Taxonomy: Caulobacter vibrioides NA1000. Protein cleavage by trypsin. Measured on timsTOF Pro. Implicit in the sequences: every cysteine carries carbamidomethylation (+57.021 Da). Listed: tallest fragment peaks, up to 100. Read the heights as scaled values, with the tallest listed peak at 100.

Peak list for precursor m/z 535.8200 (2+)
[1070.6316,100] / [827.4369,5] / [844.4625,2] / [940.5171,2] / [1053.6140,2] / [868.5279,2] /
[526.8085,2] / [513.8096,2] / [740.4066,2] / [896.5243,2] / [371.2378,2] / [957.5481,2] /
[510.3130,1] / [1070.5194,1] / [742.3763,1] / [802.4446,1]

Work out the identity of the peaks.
{"y3 +PVR": 371.2378, "y7": 844.4625, "y8 +L": 957.5481, "b8": 896.5243, "y4-NH3": 510.3130, "y6-NH3": 740.4066, "y7-NH3": 827.4369, "y8-NH3": 940.5171, "a8": 868.5279, "precursor-H2O^2+": 526.8085, "precursor": 1070.6316}

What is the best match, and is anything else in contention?
LLSTERPVR (prob. 0.99)

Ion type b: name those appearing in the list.
b8.